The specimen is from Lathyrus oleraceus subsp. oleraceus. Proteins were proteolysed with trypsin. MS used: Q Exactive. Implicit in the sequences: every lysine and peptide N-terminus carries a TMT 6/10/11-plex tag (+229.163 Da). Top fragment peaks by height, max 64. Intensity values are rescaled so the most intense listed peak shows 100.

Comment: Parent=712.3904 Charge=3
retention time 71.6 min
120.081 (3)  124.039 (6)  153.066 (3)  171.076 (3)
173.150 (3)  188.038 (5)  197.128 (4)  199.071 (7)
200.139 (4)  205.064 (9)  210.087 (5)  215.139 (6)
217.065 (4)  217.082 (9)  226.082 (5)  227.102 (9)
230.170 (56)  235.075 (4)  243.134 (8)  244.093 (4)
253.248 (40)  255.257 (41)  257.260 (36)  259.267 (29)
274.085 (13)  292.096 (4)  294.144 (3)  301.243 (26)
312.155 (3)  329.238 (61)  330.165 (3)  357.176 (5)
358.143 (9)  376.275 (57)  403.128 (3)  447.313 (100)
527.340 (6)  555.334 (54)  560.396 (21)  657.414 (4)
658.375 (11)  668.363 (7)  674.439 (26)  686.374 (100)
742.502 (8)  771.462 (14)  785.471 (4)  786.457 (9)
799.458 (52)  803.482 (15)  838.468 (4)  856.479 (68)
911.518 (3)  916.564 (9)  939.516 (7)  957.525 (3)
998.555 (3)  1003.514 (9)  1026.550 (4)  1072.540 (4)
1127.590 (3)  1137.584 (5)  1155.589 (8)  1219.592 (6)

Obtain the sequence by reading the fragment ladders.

Precursor (3+) at m/z 712.3904: neutral mass 2134.149 Da.

y ladder, read from the C-terminal end, beginning with water plus a proton (19.018):
y1 376.275: +357.257 = K(+229.16)
y2 447.313: +71.038 = A
y3 560.396: +113.083 = L/I
y4 674.439: +114.043 = N
y5 803.482: +129.043 = E
y6 916.564: +113.082 = L/I
Mass difference, last y ion to MH+: 1218.59 = a stretch that the mass alone does not identify

Beginning at a proton (1.007), read the b ions from the N-terminus:
b1 329.238: +328.231 = V with the terminal +229.16
b3 555.334: +226.096 = possibly E + P
b4 686.374: +131.040 = M
b5 799.458: +113.084 = L/I
b6 856.479: +57.021 = G
b7 1003.514: +147.035 = M(+15.99)
b9 1219.592: +216.078 = possibly C + L/I, or D + T, or E + S

That gives V<226.096>MLGM[Oxidation]<216.078>LENLAK; these steps do not settle the rest. I and L are not distinguished.

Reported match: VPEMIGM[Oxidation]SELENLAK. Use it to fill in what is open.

226.096 = PE (calculated 226.095)
216.078 = SE (calculated 216.075)
Its calculated mass is 2134.142 Da, and the precursor gives 2134.149.

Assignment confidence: 99%
Ion assignments: y(2) = 447.313, b(4) = 686.374, b(6) = 856.479, b(1) = 329.238, y(1) = 376.275, cleaved tag = 230.170, b(3) = 555.334, b(5) = 799.458, y(4) = 674.439, a(1) = 301.243, y(3) = 560.396, y(5) = 803.482, a(5) = 771.462, internal-GM[Oxidation]S-H2O = 274.085, a(4) = 658.375, internal-PEM = 358.143, internal-GM[Oxidation] = 205.064, internal-PE = 227.102, y(5)-NH3 = 786.457, y(6) = 916.564, b(7) = 1003.514, internal-SE = 217.082, b(9)-CH4SO = 1155.589, internal-EL = 243.134, b(7)-CH4SO = 939.516, internal-SE-H2O = 199.071, b(4)-H2O = 668.363, internal-EL-CO = 215.139, b(9) = 1219.592, a(3) = 527.340, internal-LEN = 357.176, internal-EN-H2O = 226.082, b(8)-H2O = 1072.540, internal-EN = 244.093, y(5)-H2O = 785.471, internal-GM[Oxidation]S = 292.096, y(4)-NH3 = 657.414, internal-M[Oxidation]S-H2O = 217.065, b(6)-H2O = 838.468, b(8)-CH4SO = 1026.550, internal-M[Oxidation]S = 235.075, internal-SEL = 330.165, internal-SEL-H2O = 312.155